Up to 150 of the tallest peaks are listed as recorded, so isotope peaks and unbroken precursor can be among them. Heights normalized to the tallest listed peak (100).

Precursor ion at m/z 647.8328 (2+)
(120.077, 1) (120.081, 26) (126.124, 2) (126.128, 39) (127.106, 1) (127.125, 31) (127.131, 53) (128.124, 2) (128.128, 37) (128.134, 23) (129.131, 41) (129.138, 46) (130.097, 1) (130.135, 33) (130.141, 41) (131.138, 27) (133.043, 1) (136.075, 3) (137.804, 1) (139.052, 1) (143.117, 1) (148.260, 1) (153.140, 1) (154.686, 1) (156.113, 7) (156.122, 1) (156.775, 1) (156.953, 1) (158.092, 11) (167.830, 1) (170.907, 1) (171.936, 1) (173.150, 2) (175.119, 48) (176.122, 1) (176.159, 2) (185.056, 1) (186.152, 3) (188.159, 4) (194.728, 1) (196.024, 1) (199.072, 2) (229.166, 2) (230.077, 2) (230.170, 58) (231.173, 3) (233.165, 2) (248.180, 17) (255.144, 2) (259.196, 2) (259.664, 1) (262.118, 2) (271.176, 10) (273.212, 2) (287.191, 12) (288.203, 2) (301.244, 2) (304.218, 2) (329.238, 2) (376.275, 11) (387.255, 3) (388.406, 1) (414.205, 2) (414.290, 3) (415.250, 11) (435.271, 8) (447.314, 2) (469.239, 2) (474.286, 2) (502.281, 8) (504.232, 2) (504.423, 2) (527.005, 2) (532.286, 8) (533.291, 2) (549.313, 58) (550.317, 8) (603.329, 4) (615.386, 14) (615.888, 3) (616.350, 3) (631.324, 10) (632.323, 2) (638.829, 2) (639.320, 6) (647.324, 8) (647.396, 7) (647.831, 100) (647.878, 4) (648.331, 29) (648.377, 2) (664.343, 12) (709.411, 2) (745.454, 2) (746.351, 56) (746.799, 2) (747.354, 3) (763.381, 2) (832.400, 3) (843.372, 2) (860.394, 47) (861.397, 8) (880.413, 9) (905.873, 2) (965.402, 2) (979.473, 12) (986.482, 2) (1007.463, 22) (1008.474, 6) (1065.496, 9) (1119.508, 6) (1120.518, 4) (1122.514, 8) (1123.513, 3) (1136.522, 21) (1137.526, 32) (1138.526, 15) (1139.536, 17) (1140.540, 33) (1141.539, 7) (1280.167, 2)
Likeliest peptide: [TMT6plex]-GQSEDNFLR
Estimated confidence: high, 99%
Mods: a TMT 6/10/11-plex tag on the N-terminus
Theoretical neutral mass: 1293.6516 Da
Mass error: -0.4 ppm
Share of listed intensity explained: 76%
Cleavages seen: 8 of 8
Protein: Zinc finger protein 652 (ZNF652, Q9Y2D9)
Residues: 586-594
Observed mass: 1293.651 Da
Annotated peaks: 120.081 = F immonium, 126.124 = reporter ion, 126.128 = reporter ion, 127.125 = reporter ion, 127.131 = reporter ion, 128.124 = reporter ion, 128.128 = reporter ion, 128.134 = reporter ion, 129.131 = reporter ion, 129.138 = reporter ion, 130.135 = reporter ion, 130.141 = reporter ion, 131.138 = reporter ion, 158.092 = y1-NH3, 175.119 = y1, 176.122 = y1 iso1, 230.077 = internal-DN, 230.170 = intact tag, 231.173 = intact tag iso1, 259.196 = a1, 262.118 = internal-NF, 271.176 = y2-NH3, 287.191 = b1, 288.203 = y2, 387.255 = a2, 415.250 = b2, 435.271 = y3, 474.286 = a3, 502.281 = b3, 532.286 = y4-NH3, 533.291 = y4-NH3 iso1, 549.313 = y4, 550.317 = y4 iso1, 603.329 = a4, 631.324 = b4, 632.323 = b4 iso1, 638.829 = precursor-H2O++, 639.320 = precursor-NH3++, 647.831 = precursor++, 648.331 = precursor++ iso1, 664.343 = y5, 746.351 = b5, 747.354 = b5 iso1, 832.400 = a6, 843.372 = b6-NH3, 860.394 = b6, 861.397 = b6 iso1, 880.413 = y7, 979.473 = a7, 1007.463 = b7, 1008.474 = b7 iso1

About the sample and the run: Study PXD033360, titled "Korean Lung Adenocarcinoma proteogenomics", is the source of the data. Species of origin: Homo sapiens. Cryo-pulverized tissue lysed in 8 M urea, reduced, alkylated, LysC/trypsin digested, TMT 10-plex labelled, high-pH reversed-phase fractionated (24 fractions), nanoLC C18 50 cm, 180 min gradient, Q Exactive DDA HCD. Sample conditions: material: lung tissue; clinical group: never-smoker lung adenocarcinoma without EGFR or ALK alteration; extract: tryptic peptides, high-pH reversed-phase fraction, global proteome; fraction: 18. The peptides result from digestion with trypsin. Run on Q Exactive, fragmented with HCD.